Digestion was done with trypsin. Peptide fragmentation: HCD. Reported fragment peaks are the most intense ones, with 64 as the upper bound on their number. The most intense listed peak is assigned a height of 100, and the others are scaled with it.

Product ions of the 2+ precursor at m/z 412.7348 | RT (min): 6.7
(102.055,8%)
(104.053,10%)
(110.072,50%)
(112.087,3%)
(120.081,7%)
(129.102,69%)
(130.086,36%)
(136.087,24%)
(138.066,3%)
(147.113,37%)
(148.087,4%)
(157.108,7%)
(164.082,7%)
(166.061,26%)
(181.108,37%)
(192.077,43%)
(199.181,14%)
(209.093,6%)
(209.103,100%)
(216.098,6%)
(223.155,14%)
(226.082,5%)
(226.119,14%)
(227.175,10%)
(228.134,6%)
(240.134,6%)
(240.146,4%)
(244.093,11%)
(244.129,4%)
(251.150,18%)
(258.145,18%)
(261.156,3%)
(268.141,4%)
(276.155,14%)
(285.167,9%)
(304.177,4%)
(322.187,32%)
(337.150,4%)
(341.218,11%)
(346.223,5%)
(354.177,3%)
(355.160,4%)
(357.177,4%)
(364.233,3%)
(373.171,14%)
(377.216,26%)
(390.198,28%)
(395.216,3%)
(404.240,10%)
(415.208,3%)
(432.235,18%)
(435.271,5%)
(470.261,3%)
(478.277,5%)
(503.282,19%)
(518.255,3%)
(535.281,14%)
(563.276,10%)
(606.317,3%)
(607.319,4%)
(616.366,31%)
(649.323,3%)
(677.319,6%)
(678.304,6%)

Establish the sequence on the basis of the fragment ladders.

Precursor m/z = 412.7348, charge = 2+, neutral mass = 823.455 Da.

y ladder from the C-terminus, baseline water + proton = 19.018:
y1 147.113: +128.095 = K
y2 276.155: +129.042 = E
y3 390.198: +114.043 = N
y4 503.282: +113.084 = L/I
y5 616.366: +113.084 = L/I
The gap from the last y ion to the whole peptide (MH+) is 208.10, which corresponds to a gap that fits A + H (order open)

b series, reading in from the N-terminus, initial value a proton (1.007):
b2 209.103: +208.096 = a gap that fits A + H (order open)
b3 322.187: +113.084 = L/I
b4 435.271: +113.084 = L/I
Step from the final b ion to the whole peptide (MH+ - H2O): 371.18 = an unassigned stretch

Result: [208.096]LLNEK, incomplete where a mass is shown. Mass does not tell L from I, so L stands for either.

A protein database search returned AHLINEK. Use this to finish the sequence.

- AH: calculated 208.096, observed 208.096
Whole peptide: calculated 823.455 Da, measured 823.455.

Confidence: 99%
Ion assignments: 209.103 is b2; 129.102 is y1-H2O; 110.072 is immonium H; 147.113 is y1; 181.108 is a2; 130.086 is y1-NH3; 322.187 is b3; 616.366 is y5; 390.198 is y3; 377.216 is y6^2; 503.282 is y4; 258.145 is y2-H2O; 251.150 is int. HL; 276.155 is y2; 199.181 is int. LI-CO; 223.155 is int. HL-CO; 373.171 is y3-NH3; 244.093 is int. NE; 341.218 is int. LIN; 227.175 is int. LI; 102.055 is immonium E; 228.134 is int. IN; 216.098 is int. NE-CO; 226.082 is int. NE-H2O; 478.277 is int. HLIN; 435.271 is b4; 304.177 is b3-H2O; 357.177 is int. INE; 364.233 is int. HLI; 470.261 is int. LINE